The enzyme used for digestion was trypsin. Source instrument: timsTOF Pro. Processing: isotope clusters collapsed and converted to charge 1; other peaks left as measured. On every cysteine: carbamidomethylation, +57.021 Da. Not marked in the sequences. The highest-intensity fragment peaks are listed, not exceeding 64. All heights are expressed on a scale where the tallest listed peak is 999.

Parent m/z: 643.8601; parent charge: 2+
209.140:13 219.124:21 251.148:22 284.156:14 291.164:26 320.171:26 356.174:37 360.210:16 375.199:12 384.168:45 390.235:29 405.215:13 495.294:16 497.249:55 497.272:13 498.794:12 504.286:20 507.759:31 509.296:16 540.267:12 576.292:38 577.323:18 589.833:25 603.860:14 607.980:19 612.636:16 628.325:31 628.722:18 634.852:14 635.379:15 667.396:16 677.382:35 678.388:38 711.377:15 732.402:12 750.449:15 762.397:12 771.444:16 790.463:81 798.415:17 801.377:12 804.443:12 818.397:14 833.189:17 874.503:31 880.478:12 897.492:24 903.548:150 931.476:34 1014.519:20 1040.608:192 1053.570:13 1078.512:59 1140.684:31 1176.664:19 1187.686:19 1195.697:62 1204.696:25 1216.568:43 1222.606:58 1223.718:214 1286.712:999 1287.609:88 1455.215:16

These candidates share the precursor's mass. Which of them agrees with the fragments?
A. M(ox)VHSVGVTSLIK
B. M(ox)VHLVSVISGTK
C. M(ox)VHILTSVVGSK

The answer is C. The b and y ions that match come to 3 for A, 5 for B and 12 for C.

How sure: 99%
Peak identities: 291.164 [y3]; 390.235 [y4]; 677.382 [y7]; 790.463 [y8]; 903.548 [y9]; 1040.608 [y10]; 384.168 [b3]; 497.249 [b4]; 711.377 [b6]; 798.415 [b7]; 897.492 [b8]; 1053.570 [b10]; 320.171 [b3-CH4SO]; 356.174 [a3]; 634.852 [p-H2O++]; 1286.712 [p]